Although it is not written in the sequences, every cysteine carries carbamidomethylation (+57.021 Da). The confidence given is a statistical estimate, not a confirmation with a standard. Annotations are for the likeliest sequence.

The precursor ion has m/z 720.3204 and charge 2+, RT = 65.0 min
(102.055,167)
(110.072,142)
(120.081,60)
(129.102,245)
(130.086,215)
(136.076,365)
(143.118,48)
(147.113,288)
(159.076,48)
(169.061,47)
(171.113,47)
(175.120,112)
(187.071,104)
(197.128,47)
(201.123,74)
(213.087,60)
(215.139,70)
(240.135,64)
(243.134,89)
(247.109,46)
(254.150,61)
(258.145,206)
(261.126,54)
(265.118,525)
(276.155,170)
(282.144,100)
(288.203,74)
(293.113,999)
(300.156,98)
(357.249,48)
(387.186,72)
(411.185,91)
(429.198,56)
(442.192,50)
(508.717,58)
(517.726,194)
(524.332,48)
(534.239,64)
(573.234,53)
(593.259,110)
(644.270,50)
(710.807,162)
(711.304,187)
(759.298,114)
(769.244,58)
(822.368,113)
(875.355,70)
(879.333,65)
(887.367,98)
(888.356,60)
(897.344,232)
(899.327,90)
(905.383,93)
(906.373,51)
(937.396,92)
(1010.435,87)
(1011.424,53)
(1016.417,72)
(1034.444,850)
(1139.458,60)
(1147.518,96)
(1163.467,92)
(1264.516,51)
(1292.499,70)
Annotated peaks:
147.113	y1
276.155	y2
593.259	y5
822.368	y7
937.396	y8
1034.444	y9
517.726	y9++
293.113	b2
129.102	y1-H2O
130.086	y1-NH3
258.145	y2-H2O
508.717	y9-H2O++
265.118	a2
159.076	int. AD-CO
187.071	int. AD
213.087	int. PD
215.139	int. EI-CO
243.134	int. EI
442.192	int. PDTQ
573.234	int. PDTQM
644.270	int. PDTQMA
102.055	immonium E
136.076	immonium Y
Proposed peptide: YEIPDTQMADEK
Confidence in the match: almost certain, 99%
Other candidates: none
Formula: C61H94N14O24S
Monoisotopic mass: 1438.6286 Da
Share of listed intensity explained: 61%
Measured neutral mass: 1438.626 Da
Order taken from the database: Y1-E2, T6-Q7, M8-D10

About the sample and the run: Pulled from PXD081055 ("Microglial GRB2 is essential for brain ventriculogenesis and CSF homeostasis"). The biological source of the sample is Mus musculus. The sample: material: whole brain; genotype: wild type (Grb2 fl/fl control). Proteins were proteolysed with trypsin. The mass spectrometer used was Q Exactive Plus, with HCD as the fragmentation method.